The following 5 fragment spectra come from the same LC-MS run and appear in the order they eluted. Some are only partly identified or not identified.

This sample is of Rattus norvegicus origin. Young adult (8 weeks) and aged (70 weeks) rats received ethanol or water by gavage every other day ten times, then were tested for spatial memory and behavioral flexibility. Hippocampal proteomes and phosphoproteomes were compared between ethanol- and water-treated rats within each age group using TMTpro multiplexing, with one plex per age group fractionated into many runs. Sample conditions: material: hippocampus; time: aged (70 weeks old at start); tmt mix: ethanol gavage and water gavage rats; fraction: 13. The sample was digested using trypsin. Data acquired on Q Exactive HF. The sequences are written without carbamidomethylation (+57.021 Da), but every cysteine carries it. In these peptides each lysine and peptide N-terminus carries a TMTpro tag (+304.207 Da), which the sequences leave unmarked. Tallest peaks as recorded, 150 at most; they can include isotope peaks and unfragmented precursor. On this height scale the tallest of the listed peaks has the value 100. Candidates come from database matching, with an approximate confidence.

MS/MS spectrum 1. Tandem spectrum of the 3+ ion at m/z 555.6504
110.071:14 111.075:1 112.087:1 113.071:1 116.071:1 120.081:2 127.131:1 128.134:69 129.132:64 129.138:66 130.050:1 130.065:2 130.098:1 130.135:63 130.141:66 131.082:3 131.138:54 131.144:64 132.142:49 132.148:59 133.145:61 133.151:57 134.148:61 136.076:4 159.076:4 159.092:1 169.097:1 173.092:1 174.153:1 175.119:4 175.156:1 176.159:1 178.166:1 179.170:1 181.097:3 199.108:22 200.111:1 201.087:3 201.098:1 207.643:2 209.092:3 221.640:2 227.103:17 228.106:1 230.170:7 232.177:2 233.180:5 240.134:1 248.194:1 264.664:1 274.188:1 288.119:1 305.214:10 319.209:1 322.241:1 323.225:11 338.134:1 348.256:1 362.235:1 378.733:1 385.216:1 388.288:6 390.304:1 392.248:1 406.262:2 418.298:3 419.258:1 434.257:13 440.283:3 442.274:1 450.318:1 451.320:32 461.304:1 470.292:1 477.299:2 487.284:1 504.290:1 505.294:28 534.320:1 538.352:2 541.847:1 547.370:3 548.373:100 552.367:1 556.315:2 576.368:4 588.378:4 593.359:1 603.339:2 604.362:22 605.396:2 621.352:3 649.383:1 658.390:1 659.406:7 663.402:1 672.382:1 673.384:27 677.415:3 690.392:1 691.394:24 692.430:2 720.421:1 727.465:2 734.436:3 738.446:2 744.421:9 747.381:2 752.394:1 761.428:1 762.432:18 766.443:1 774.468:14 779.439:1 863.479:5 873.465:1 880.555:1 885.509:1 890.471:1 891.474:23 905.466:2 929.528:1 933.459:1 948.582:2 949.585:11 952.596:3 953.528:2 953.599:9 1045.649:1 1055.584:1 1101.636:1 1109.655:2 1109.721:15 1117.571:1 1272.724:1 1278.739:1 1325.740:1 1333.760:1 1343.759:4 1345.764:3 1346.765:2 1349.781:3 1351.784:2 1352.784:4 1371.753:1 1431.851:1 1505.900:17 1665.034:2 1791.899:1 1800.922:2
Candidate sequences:
* EAVSAEPEPK - 0.99
Monoisotopic mass: 1663.9278 Da | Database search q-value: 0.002 | Protein match: ubiquitinyl hydrolase 1 (Otud4, A0ABK0LA32)
Fragment matches: 548.373 y2, 128.134 reporter ion, 129.138 reporter ion, 130.141 reporter ion, 131.144 reporter ion, 129.132 reporter ion, 130.135 reporter ion, 134.148 reporter ion, 133.145 reporter ion, 132.148 reporter ion, 133.151 reporter ion, 131.138 reporter ion, 132.142 reporter ion, 451.320 y1, 505.294 b2, 673.384 b4-H2O, 691.394 b4, 891.474 b6, 199.108 int(EP-CO), 604.362 b3, 762.432 b5, 227.103 int(EP), 774.468 y4, 434.257 b1, 305.214 cleaved tag, 744.421 b5-H2O, 659.406 y3-H2O, 863.479 a6, 576.368 a3, 159.076 int(SA), 734.436 a5, 677.415 y3, 209.092 int(EP-H2O), 131.082 int(SA-CO), 201.087 int(AE), 477.299 a2, 406.262 a1, 663.402 a4, 127.131 reporter ion, 487.284 b2-H2O, 288.119 int(SAE), 378.733 y4-H2O^2, 200.111 int(EP-CO)+i, 228.106 int(EP)+i, 1117.571 b8, 873.465 b6-H2O, 173.092 int(AE-CO)

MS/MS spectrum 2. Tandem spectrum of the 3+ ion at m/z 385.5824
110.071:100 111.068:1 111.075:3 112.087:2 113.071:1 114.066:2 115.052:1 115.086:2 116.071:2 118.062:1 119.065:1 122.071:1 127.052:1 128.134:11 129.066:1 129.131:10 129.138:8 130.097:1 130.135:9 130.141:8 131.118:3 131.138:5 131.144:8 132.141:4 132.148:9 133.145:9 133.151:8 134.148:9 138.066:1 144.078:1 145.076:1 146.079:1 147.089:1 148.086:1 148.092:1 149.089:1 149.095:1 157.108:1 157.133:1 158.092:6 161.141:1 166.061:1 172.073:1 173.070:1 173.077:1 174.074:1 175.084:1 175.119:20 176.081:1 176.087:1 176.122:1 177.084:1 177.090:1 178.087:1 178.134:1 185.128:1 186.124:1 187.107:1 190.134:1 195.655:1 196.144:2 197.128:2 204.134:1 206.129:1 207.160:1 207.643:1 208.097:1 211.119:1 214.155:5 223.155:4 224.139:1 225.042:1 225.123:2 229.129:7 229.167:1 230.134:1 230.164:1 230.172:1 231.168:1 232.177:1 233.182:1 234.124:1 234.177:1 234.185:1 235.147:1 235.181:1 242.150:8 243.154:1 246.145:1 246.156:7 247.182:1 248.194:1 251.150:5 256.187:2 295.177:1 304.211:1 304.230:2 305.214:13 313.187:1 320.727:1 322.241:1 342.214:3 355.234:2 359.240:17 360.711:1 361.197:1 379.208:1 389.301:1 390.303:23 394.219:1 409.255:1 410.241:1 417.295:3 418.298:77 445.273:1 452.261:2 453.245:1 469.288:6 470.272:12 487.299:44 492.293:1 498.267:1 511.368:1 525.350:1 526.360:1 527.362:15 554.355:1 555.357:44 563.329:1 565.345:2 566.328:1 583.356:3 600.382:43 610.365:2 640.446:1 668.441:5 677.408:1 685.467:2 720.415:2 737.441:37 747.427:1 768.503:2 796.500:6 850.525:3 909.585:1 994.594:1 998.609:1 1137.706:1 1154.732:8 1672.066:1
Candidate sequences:
* IHQLLAR - 0.85
Monoisotopic mass: 1153.7256 Da | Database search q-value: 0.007 | Protein match: Condensin complex subunit 1 (Ncapd2, A6ILS7)
Fragment matches: 110.071 immonium H, 418.298 b1, 555.357 b2, 600.382 y5, 737.441 y6, 390.303 a1, 175.119 y1, 359.240 y3, 527.362 a2, 305.214 cleaved tag, 128.134 reporter ion, 129.131 reporter ion, 130.135 reporter ion, 133.145 reporter ion, 132.148 reporter ion, 134.148 reporter ion, 242.150 int(QL), 1154.732 p, 129.138 reporter ion, 130.141 reporter ion, 133.151 reporter ion, 131.144 reporter ion, 229.129 y2-NH3, 246.156 y2, 796.500 b4, 158.092 y1-NH3, 131.138 reporter ion, 214.155 int(QL-CO), 132.141 reporter ion, 342.214 b3^2, 583.356 y5-NH3, 111.075 immonium H+i, 720.415 y6-NH3, 112.087 immonium R-NH3, 768.503 a4, 355.234 int(QLL), 185.128 int(LA), 492.293 int(HQLL), 379.208 int(HQL), 157.133 int(LA-CO), 360.711 y6-NH3^2, 157.108 y1-H2O, 176.122 y1+i, 909.585 b5, 243.154 int(QL)+i, 230.134 y2-NH3+i

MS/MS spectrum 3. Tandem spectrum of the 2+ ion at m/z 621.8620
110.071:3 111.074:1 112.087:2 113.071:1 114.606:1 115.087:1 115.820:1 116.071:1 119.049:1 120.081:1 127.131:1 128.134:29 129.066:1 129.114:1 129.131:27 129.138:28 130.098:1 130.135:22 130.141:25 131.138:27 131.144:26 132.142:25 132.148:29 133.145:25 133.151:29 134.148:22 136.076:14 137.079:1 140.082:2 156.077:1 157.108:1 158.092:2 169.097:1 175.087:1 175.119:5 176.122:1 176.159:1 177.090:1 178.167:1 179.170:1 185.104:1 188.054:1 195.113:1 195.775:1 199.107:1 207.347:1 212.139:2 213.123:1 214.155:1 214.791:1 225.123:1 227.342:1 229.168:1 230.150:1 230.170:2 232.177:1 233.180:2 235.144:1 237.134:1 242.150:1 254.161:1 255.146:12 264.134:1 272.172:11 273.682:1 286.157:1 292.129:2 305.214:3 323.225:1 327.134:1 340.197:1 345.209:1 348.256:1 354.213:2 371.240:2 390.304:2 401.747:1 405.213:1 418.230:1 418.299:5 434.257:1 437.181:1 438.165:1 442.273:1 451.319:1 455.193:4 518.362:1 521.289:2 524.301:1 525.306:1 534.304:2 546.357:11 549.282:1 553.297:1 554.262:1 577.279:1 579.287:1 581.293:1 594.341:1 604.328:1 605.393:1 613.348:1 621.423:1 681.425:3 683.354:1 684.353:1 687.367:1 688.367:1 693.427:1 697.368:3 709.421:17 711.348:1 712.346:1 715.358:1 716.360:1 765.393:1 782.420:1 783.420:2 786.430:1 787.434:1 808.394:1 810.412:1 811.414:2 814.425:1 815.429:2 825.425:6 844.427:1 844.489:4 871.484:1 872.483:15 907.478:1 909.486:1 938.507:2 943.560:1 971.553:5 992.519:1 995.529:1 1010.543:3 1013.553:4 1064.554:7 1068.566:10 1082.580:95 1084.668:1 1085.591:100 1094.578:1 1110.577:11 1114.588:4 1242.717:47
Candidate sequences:
* LQYYVPR - 0.99
Monoisotopic mass: 1241.7093 Da | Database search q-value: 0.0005
Fragment matches: 1242.717 p, 132.148 reporter ion, 128.134 reporter ion, 133.151 reporter ion, 129.138 reporter ion, 131.138 reporter ion, 129.131 reporter ion, 131.144 reporter ion, 132.142 reporter ion, 133.145 reporter ion, 130.141 reporter ion, 134.148 reporter ion, 130.135 reporter ion, 709.421 b3, 872.483 b4, 136.076 immonium Y, 255.146 y2-NH3, 272.172 y2, 546.357 b2, 825.425 y6, 418.299 b1, 175.119 y1, 971.553 b5, 844.489 a4, 455.193 int(QYY), 305.214 cleaved tag, 697.368 y5, 681.425 a3, 390.304 a1, 371.240 y3, 534.304 y4, 354.213 y3-NH3, 112.087 immonium R-NH3, 158.092 y1-NH3, 943.560 a5, 554.262 int(QYYV), 808.394 y6-NH3, 254.161 y2-H2O, 518.362 a2, 613.348 p-NH3^2, 137.079 immonium Y+i, 129.114 immonium R, 157.108 y1-H2O, 127.131 reporter ion, 176.122 y1+i

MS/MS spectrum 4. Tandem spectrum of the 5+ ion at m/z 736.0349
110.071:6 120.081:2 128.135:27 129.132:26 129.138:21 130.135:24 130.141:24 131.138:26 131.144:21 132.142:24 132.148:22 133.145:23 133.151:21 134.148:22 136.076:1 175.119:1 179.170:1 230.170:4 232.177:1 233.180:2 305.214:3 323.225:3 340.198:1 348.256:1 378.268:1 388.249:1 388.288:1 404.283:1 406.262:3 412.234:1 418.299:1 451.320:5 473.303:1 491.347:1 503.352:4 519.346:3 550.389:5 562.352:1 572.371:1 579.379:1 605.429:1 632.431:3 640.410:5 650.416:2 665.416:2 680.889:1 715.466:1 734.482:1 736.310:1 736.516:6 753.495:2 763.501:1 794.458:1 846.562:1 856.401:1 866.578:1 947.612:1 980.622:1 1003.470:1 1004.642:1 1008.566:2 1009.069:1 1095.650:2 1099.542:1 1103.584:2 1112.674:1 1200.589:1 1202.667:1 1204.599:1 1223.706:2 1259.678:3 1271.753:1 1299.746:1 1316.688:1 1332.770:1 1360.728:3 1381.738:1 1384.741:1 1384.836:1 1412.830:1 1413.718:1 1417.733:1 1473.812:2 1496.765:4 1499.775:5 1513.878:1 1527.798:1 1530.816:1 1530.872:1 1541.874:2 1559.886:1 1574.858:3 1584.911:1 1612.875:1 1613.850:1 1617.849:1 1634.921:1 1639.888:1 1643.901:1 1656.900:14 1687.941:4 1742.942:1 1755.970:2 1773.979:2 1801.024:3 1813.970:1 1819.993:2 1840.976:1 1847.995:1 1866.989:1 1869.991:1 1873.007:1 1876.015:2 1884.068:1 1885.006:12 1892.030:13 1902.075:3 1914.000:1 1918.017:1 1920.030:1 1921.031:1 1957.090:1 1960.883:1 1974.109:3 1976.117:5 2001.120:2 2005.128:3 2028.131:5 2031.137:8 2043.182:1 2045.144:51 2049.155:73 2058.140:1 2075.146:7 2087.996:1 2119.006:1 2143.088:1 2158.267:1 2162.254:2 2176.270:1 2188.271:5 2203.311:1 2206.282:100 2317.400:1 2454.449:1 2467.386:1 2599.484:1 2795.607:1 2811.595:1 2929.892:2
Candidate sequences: no peptide assigned

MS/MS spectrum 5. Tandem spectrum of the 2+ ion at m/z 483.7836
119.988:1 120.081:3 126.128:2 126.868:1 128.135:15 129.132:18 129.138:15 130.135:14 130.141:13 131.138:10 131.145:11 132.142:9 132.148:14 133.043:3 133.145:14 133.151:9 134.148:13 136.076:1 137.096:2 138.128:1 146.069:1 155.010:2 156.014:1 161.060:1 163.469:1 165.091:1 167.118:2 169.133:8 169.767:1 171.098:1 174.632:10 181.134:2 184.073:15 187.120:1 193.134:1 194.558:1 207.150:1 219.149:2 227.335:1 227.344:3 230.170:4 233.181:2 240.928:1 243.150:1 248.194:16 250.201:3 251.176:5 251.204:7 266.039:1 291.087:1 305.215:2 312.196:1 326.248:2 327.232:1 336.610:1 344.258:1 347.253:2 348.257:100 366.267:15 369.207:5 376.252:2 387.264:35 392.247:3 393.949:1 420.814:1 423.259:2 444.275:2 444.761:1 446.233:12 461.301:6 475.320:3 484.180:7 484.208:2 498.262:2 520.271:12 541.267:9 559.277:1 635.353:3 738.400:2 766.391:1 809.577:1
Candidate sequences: none found